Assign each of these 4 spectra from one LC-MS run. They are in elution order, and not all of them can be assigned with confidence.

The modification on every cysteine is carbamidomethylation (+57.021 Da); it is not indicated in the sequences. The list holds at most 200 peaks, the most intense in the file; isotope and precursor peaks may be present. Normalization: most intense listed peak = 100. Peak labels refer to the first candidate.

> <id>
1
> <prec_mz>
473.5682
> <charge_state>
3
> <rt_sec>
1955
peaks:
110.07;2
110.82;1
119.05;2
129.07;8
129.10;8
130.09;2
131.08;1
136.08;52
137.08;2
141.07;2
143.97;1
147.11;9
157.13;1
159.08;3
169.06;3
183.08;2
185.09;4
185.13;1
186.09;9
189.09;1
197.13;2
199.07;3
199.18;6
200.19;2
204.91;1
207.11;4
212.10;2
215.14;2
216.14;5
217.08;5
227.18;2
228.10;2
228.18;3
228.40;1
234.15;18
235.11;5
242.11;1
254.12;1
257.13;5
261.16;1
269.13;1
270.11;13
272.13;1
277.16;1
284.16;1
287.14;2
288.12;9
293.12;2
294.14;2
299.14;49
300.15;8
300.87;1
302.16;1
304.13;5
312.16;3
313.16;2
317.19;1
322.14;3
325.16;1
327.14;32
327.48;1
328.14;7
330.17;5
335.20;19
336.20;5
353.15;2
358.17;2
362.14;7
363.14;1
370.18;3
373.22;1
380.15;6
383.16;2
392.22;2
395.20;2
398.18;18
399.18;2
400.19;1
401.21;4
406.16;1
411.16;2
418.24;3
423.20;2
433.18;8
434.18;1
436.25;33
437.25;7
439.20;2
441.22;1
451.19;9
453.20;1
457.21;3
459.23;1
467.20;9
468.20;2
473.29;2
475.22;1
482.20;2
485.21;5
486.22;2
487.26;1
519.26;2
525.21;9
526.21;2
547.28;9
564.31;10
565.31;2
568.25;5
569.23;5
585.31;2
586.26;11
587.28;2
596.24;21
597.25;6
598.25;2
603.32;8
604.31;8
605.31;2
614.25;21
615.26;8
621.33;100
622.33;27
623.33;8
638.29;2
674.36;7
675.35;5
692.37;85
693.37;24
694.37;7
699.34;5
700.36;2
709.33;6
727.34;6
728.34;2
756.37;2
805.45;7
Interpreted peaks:
| m/z | ion |
|---|---|
| 147.11 | y1 +K |
| 234.15 | y2 +S |
| 335.20 | y3 +T |
| 436.25 | y4 +T |
| 564.31 | y5 +Q |
| 621.33 | y6 +G |
| 692.37 | y7 +A |
| 805.45 | y8 +I |
| 327.14 | b2 +YY |
| 398.18 | b3 +A |
| 485.21 | b4 +S |
| 614.25 | b5 +E |
| 727.34 | b6 +I |
| 129.10 | y1-H2O |
| 130.09 | y1-NH3 |
| 216.14 | y2-H2O |
| 317.19 | y3-H2O |
| 418.24 | y4-H2O |
| 547.28 | y5-NH3 |
| 603.32 | y6-H2O |
| 302.16 | y6-H2O 2+ |
| 674.36 | y7-H2O |
| 467.20 | b4-H2O |
| 596.24 | b5-H2O |
| 709.33 | b6-H2O |
| 299.14 | a2 |
| 370.18 | a3 |
| 457.21 | a4 |
| 586.26 | a5 |
| 129.07 | AG internal |
| 131.08 | AS-CO internal |
| 141.07 | AS-H2O internal |
| 157.13 | IA-CO internal |
| 159.08 | AS internal |
| 185.13 | IA internal |
| 186.09 | GQ internal |
| 189.09 | TS internal |
| 199.07 | SE-H2O internal |
| 207.11 | YA-CO internal |
| 217.08 | SE internal |
| 235.11 | YA internal |
| 257.13 | AGQ internal |
| 269.13 | GQT-H2O internal |
| 270.11 | ASE-H2O internal |
| 287.14 | GQT internal |
| 288.12 | ASE internal |
| 304.13 | YAS-H2O internal |
| 312.16 | SEI-H2O internal |
| 322.14 | YAS internal |
| 330.17 | SEI internal |
| 358.17 | AGQT internal |
| 401.21 | ASEI internal |
| 451.19 | YASE internal |
| 136.08 | Imm-Y |
| 137.08 | Imm-Y M+1 |
| 300.15 | a2 M+1 |
| 328.14 | b2 M+1 |
| 336.20 | y3 M+1 |
| 399.18 | b3 M+1 |
| 437.25 | y4 M+1 |
| 468.20 | b4-H2O M+1 |
| 597.25 | b5-H2O M+1 |
| 598.25 | b5-H2O M+2 |
| 615.26 | b5 M+1 |
| 622.33 | y6 M+1 |
| 623.33 | y6 M+2 |
| 693.37 | y7 M+1 |
| 694.37 | y7 M+2 |
| 728.34 | b6 M+1 |
Call: YYASEIAGQTTSK - secure
Protein: Short/branched chain specific acyl-CoA dehydrogenase, mitochondrial (ACADSB, P45954)

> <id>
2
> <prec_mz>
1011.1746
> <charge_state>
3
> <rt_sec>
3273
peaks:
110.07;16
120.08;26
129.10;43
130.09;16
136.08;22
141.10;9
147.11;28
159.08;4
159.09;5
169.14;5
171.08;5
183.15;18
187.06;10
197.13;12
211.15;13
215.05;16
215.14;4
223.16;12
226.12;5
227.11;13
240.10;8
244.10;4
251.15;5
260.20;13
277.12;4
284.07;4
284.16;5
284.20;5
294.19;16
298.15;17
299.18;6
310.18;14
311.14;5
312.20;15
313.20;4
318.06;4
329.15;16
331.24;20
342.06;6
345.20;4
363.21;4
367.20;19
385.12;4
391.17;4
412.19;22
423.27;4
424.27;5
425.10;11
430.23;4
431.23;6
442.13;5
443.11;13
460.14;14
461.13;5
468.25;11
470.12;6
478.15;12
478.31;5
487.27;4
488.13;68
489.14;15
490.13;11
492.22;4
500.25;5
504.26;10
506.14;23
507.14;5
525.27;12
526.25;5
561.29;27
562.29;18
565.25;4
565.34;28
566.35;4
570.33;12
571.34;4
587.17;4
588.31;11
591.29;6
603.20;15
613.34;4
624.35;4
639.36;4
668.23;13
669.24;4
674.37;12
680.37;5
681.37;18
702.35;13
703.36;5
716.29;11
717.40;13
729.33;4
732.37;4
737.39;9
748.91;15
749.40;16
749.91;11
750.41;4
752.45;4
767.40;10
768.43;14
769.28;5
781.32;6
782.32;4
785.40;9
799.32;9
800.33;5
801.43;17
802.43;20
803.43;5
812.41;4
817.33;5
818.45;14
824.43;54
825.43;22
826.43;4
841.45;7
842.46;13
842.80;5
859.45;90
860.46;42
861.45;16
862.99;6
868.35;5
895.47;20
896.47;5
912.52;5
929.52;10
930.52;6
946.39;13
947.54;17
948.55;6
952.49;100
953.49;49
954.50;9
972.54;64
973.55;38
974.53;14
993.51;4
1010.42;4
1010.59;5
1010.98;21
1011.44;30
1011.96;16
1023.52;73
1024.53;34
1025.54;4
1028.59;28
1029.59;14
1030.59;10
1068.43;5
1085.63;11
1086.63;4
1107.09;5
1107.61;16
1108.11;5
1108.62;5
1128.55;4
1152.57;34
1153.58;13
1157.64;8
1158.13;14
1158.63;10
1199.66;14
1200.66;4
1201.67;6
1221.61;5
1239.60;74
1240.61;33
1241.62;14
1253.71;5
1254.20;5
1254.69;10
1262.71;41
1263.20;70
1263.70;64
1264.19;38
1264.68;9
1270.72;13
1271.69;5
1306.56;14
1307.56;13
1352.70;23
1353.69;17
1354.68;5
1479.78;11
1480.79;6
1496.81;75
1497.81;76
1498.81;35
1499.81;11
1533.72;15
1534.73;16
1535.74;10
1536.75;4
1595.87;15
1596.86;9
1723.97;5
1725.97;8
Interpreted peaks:
| m/z | ion |
|---|---|
| 147.11 | y1 +K |
| 310.18 | y2 +Y |
| 367.20 | y3 +G |
| 504.26 | y4 +H |
| 561.29 | y5 +G |
| 674.37 | y6 +I |
| 802.43 | y7 +Q |
| 859.45 | y8 +G |
| 430.23 | y8 2+ |
| 972.54 | y9 +L |
| 1085.63 | y10 +I |
| 1199.66 | y11 +N |
| 1270.72 | y12 +A |
| 1496.81 | y14 +PE |
| 748.91 | y14 2+ |
| 1595.87 | y15 +V |
| 1723.97 | y16 +K |
| 1107.61 | y20 2+ |
| 1158.13 | y21 2+ +T |
| 1263.20 | y23 2+ +PL |
| 159.08 | b2 +AS |
| 129.10 | y1-H2O |
| 130.09 | y1-NH3 |
| 785.40 | y7-NH3 |
| 1479.78 | y14-NH3 |
| 1254.69 | y23-NH3 2+ |
| 329.15 | b4-H2O |
| 1352.70 | b26-H2O 2+ |
| 284.20 | ILG internal |
| 294.19 | PLT-H2O internal |
| 298.15 | PEA internal |
| 299.18 | ANI internal |
| 312.20 | PLT internal |
| 412.19 | PEAN internal |
| 525.27 | PEANI internal |
| 588.31 | PLTFE internal |
| 110.07 | Imm-H |
| 120.08 | Imm-F |
| 136.08 | Imm-Y |
| 313.20 | PLT internal M+1 |
| 749.40 | y14 2+ M+1 |
| 749.91 | y14 2+ M+2 |
| 750.41 | y14 2+ M+3 |
| 803.43 | y7 M+1 |
| 860.46 | y8 M+1 |
| 861.45 | y8 M+2 |
| 973.55 | y9 M+1 |
| 1086.63 | y10 M+1 |
| 1108.11 | y20 2+ M+1 |
| 1108.62 | y20 2+ M+2 |
| 1158.63 | y21 2+ M+1 |
| 1200.66 | y11 M+1 |
| 1201.67 | y11 M+2 |
| 1263.70 | y23 2+ M+1 |
| 1480.79 | y14-NH3 M+1 |
| 1497.81 | y14 M+1 |
| 1498.81 | y14 M+2 |
| 1499.81 | y14 M+3 |
| 1596.86 | y15 M+1 |
Call: ASSTCPLTFEN[Deamidated]VKVPEANILGQIGHGYK - probable
Protein: Short/branched chain specific acyl-CoA dehydrogenase, mitochondrial (ACADSB, P45954)

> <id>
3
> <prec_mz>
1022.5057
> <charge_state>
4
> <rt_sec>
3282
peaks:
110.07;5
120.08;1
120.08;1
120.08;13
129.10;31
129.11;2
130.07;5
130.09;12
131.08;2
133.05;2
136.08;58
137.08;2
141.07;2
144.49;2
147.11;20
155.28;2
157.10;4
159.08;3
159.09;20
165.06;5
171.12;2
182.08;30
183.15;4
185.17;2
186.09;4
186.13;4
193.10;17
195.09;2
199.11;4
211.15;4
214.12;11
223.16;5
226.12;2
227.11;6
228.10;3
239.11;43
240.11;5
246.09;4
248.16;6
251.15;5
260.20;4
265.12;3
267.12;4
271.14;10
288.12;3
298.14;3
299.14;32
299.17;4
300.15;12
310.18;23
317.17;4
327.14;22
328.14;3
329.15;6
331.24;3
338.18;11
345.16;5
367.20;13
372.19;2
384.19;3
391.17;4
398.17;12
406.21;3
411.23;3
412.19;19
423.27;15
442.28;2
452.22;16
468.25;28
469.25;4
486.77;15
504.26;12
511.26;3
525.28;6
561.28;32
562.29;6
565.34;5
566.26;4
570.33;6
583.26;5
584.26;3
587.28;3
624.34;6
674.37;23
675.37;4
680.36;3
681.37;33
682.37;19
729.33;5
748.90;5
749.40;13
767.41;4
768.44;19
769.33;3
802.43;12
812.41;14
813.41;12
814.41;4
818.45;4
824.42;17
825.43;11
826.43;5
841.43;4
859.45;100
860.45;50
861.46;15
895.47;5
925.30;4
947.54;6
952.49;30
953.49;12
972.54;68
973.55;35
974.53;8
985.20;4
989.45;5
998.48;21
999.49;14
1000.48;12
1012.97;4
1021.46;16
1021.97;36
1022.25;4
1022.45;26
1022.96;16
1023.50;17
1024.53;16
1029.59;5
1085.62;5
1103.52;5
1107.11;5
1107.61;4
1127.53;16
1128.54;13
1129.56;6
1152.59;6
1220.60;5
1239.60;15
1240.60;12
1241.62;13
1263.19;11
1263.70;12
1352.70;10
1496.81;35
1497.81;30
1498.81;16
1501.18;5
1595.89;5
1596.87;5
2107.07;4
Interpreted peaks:
| m/z | ion |
|---|---|
| 147.11 | y1 +K |
| 260.20 | y2 +L |
| 331.24 | y3 +A |
| 565.34 | y5 +SF |
| 680.36 | y6 +D |
| 767.41 | y7 +S |
| 824.42 | y8 +G |
| 895.47 | y9 +A |
| 952.49 | y10 +G |
| 1152.59 | y12 +EA |
| 1239.60 | y13 +S |
| 1352.70 | y14 +L |
| 129.10 | y1-H2O |
| 130.09 | y1-NH3 |
| 749.40 | y7-H2O |
| 110.07 | Imm-H |
| 120.08 | Imm-F |
| 136.08 | Imm-Y |
| 137.08 | Imm-Y M+1 |
| 825.43 | y8 M+1 |
| 826.43 | y8 M+2 |
| 953.49 | y10 M+1 |
| 1240.60 | y13 M+1 |
Call: KHGTEEQKATYLPQ[Deamidated]LTTEKVGSFCLSEAGAGSDSFALK - outside chance / KHGTEEQ[Deamidated]KATYLPQLTTEKVGSFCLSEAGAGSDSFALK - outside chance / KHGTEEQKATYLPQLTTEKVGSFCLSEAGAGSDSFALK isolated at M+1 - outside chance

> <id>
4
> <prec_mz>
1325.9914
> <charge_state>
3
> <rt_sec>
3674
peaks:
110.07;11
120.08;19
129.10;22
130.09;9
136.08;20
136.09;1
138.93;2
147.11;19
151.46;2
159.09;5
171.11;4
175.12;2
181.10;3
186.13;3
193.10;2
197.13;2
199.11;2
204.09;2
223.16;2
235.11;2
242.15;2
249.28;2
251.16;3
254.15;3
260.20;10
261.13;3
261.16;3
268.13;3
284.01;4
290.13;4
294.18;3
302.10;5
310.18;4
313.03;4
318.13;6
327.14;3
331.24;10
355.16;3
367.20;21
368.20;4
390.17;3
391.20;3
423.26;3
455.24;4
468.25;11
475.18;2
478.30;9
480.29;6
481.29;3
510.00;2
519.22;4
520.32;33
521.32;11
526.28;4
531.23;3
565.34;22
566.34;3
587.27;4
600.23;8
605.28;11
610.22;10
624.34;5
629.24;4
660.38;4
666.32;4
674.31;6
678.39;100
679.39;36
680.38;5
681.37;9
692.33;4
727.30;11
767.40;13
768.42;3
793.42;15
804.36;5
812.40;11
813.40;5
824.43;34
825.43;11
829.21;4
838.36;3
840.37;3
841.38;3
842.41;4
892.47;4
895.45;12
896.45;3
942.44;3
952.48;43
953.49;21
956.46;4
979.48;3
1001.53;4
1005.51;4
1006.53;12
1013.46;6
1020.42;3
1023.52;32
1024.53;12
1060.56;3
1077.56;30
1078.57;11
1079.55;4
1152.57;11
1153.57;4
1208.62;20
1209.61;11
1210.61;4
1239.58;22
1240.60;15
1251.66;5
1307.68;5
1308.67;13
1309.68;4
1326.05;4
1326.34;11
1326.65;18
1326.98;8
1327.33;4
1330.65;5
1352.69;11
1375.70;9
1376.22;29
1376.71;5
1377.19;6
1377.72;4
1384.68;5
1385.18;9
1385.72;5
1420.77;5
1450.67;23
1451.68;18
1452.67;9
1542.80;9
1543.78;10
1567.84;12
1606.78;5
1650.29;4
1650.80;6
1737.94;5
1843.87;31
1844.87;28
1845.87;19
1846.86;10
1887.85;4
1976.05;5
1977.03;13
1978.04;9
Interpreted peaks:
| m/z | ion |
|---|---|
| 147.11 | y1 +K |
| 310.18 | y2 +Y |
| 367.20 | y3 +G |
| 480.29 | y4 +I |
| 678.39 | y6 +PT |
| 793.42 | y7 +D |
| 1006.53 | y9 +NV |
| 1077.56 | y10 +A |
| 1208.62 | y11 +M |
| 1307.68 | y12 +V |
| 1420.77 | y13 +L |
| 1567.84 | y14 +F |
| 1737.94 | y16 +GL |
| 1375.70 | y25 2+ |
| 302.10 | b3 +EGD |
| 727.30 | b6 +YYV |
| 840.37 | b7 +L |
| 1384.68 | b25 2+ |
| 129.10 | y1-H2O |
| 130.09 | y1-NH3 |
| 660.38 | y6-H2O |
| 1060.56 | y10-NH3 |
| 610.22 | b5-H2O |
| 605.28 | b11-NH3 2+ |
| 942.44 | b17-H2O 2+ |
| 242.15 | AGL internal |
| 110.07 | Imm-H |
| 120.08 | Imm-F |
| 136.08 | Imm-Y |
| 159.09 | Imm-W |
| 368.20 | y3 M+1 |
| 481.29 | y4 M+1 |
| 679.39 | y6 M+1 |
| 841.38 | b7 M+1 |
| 1078.57 | y10 M+1 |
| 1209.61 | y11 M+1 |
| 1210.61 | y11 M+2 |
| 1385.18 | b25 2+ M+1 |
Call: EGDYYVLNGSKMWISSAEHAGLFLVMANVDPTIGYK - secure
Protein: Short/branched chain specific acyl-CoA dehydrogenase, mitochondrial (ACADSB, P45954)

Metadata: The analysed material came from Homo sapiens. The proteins had been digested by trypsin. Fragmentation mode: HCD.